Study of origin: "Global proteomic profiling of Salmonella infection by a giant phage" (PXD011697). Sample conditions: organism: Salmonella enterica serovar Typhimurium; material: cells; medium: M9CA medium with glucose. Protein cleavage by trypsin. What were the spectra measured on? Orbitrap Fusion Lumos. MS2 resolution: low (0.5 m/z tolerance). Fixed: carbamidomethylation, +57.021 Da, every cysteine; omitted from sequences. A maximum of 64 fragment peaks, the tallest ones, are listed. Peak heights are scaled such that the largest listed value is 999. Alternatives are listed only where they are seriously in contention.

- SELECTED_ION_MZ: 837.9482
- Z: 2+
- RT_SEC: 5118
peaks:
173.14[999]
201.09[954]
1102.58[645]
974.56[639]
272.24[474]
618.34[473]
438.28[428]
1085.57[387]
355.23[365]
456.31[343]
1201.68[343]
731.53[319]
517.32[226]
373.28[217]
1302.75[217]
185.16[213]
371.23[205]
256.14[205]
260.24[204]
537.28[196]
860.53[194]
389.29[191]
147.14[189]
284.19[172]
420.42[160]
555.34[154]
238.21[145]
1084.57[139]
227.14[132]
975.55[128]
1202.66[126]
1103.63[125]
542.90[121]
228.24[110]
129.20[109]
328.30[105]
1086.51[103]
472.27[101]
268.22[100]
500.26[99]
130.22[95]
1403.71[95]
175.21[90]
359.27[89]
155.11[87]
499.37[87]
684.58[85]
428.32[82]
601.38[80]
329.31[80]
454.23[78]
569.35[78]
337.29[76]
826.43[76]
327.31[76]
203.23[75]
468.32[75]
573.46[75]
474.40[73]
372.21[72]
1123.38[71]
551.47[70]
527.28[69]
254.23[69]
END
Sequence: SLATTVQNELTQELK (secure)
Molecular formula: C71H123N19O27
Precursor mass error: -1.0 ppm
Measured neutral mass: 1673.882 Da
Stretches of unproven order: S1-L2
Fragment assignments: 129.20 y1-H2O; 147.14 y1; 173.14 a2; 201.09 b2; 254.23 b3-H2O; 260.24 y2; 272.24 b3; 355.23 b4-H2O; 371.23 y3-H2O; 373.28 b4; 389.29 y3; 456.31 b5-H2O; 474.40 b5; 499.37 y4-H2O; 500.26 y4-NH3; 517.32 y4; 542.90 y9-H2O^2; 555.34 b6-H2O; 573.46 b6; 601.38 y5-NH3 or y10^2; 618.34 y5; 731.53 y6; 860.53 y7; 974.56 y8; 975.55 y8 iso1; 1084.57 y9-H2O; 1085.57 y9-NH3; 1086.51 y9-NH3 iso1; 1102.58 y9; 1103.63 y9 iso1; 1201.68 y10; 1202.66 y10 iso1; 1302.75 y11; 1403.71 y12